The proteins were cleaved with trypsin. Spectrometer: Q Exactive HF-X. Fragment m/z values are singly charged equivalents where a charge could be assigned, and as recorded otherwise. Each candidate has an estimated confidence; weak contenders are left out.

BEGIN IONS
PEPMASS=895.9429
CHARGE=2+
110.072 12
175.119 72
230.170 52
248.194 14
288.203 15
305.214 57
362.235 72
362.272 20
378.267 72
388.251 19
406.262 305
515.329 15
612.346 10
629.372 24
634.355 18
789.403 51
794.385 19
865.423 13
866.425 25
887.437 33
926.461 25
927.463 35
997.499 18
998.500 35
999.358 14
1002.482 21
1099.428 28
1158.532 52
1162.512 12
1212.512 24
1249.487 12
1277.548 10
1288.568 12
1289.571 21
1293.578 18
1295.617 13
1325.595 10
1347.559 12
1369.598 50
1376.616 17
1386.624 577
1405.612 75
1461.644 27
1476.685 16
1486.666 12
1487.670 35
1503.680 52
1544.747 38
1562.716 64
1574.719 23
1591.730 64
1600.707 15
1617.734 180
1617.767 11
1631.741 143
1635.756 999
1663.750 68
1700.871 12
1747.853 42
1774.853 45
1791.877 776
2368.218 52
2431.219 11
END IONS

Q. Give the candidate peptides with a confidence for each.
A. (tmtpro)-TPMC(cam)AHC(cam)NQVIR (secure)

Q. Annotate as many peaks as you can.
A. 110.072 [imm(H)], 175.119 [y1], 288.203 [y2], 305.214 [tag ion], 378.267 [a1], 406.262 [b1], 515.329 [y4], 612.346 [y5-NH3], 629.372 [y5], 634.355 [b3], 789.403 [y6], 794.385 [b4], 865.423 [b5], 926.461 [y7], 997.499 [y8], 1002.482 [b6], 1162.512 [b7], 1288.568 [y10], 1486.666 [b10-NH3], 1503.680 [b10]

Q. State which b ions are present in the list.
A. b1, b3, b4, b5, b6, b7 and b10.

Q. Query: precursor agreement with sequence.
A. The theoretical m/z is 895.9428, which gives an error of +0.1 ppm.

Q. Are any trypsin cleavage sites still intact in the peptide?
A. No site was missed.

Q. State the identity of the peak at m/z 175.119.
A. m/z 175.119 represents y1, namely the last residue (R), charge 1+.